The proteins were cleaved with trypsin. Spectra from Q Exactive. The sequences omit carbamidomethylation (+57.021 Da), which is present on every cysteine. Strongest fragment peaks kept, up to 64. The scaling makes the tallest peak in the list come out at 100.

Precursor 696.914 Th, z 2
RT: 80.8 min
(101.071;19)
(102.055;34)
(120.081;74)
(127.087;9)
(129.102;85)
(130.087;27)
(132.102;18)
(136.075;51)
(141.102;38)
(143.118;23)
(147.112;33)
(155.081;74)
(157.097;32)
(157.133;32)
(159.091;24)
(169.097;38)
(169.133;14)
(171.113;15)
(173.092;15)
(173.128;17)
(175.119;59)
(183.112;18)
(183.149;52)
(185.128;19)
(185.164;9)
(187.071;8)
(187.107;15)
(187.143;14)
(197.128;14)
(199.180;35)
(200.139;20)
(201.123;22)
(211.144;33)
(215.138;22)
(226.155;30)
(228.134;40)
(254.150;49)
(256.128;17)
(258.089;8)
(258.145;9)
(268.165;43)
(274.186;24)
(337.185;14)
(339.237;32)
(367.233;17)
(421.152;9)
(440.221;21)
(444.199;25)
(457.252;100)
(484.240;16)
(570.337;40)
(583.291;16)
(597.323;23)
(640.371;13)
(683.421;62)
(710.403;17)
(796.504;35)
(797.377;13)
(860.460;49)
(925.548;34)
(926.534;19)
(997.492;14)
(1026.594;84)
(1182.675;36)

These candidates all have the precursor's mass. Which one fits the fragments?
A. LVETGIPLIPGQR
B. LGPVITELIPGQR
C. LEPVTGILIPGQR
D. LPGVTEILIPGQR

Best fit: D
Number of matched b and y ions: 6 for A, 10 for B, 8 for C and 14 for D.

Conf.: secure, 99%
Peak assignments: y4 (457.252) | y9 (1026.594) | y6 (683.421) | y1 (175.119) | a2 (183.149) | int PGV (254.150) | b3 (268.165) | y5 (570.337) | y11 (1182.675) | y7 (796.504) | E immonium (102.055) | y8 (925.548) | b2 (211.144) | a4 (339.237) | b6 (597.323) | y4-NH3 (440.221) | Q immonium (101.071) | b7 (710.403) | b4 (367.233) | int PGVTE (484.240) | y12 2+ (640.371) | int GVT (258.145)